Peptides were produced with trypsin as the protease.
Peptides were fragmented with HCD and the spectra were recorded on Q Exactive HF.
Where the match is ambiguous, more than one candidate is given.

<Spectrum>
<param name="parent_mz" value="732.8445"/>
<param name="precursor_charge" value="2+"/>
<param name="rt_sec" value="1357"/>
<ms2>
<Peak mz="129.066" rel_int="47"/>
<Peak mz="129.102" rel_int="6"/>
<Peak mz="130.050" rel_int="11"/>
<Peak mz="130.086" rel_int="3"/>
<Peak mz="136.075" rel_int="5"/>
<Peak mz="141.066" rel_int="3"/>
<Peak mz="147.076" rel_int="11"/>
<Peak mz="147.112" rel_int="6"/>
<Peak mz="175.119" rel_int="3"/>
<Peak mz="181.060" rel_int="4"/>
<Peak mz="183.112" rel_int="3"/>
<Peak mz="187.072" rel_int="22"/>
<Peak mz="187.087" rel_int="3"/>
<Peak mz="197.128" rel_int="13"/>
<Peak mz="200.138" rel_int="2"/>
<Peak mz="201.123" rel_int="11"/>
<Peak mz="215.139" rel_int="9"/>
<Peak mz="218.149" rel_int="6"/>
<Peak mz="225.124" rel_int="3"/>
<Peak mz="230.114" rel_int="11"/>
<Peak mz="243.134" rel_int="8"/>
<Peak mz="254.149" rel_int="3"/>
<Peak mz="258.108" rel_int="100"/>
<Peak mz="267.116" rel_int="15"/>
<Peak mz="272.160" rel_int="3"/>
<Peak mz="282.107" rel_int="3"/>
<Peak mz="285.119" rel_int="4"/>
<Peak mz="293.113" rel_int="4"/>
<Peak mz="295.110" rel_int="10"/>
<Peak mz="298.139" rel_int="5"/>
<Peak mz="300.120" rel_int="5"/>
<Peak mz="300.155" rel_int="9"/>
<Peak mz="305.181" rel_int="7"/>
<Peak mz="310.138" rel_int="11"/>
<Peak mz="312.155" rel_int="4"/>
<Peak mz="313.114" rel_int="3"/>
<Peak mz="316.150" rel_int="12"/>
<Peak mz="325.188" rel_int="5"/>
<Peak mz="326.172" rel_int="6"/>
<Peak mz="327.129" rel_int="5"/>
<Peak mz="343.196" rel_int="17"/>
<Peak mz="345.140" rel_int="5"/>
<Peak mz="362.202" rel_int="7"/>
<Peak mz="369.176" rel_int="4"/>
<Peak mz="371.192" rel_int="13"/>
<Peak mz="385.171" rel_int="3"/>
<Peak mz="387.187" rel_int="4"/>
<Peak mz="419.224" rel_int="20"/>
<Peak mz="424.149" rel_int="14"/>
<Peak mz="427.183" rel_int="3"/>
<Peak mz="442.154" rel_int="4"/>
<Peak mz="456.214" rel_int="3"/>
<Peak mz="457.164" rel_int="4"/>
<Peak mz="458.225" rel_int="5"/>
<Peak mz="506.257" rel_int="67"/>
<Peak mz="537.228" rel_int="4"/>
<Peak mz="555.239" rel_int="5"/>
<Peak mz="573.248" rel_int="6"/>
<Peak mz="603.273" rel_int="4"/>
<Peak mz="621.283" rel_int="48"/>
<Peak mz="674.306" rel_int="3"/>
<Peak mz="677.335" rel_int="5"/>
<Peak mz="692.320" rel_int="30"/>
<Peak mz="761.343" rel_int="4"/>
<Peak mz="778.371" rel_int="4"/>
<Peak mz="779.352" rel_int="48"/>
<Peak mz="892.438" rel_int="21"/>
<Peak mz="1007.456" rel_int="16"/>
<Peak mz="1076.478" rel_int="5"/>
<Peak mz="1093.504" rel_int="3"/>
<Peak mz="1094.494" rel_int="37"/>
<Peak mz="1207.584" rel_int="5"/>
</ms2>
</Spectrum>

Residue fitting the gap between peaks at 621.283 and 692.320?
The interval measures 71.037 and matches alanine (A), residue mass 71.037.

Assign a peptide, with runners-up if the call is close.
- AGEISDLSAN[Deamidated]SGGSAK	0.99

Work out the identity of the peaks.
258.108  b3
506.257  y6
621.283  y7
779.352  y9
129.066  b2
1094.494  y12
692.320  y8
187.072  int. GE
892.438  y10
419.224  y5
343.196  a4
1007.456  y11
371.192  b4
316.150  int. ISD
201.123  y2-NH3
230.114  a3
300.155  int. GEI
215.139  int. EI-CO
243.134  int. EI
362.202  y4
305.181  y3
147.112  y1
218.149  y2
573.248  b6
129.102  y1-H2O
1076.478  y12-H2O
298.139  int. ISD-H2O
1207.584  y13
458.225  b5
555.239  b6-H2O
603.273  y7-H2O
387.187  int. GEIS
761.343  y9-H2O
674.306  y8-H2O
254.149  int. LSA-H2O
130.086  y1-NH3
272.160  int. LSA
225.124  int. EI-H2O
200.138  y2-H2O

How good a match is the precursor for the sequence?
Theoretical m/z 732.8443; mass error +0.3 ppm.

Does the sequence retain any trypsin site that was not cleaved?
None were missed.

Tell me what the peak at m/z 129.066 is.
The ion b2 accounts for m/z 129.066: the first 2 residues (AG), charge 1+.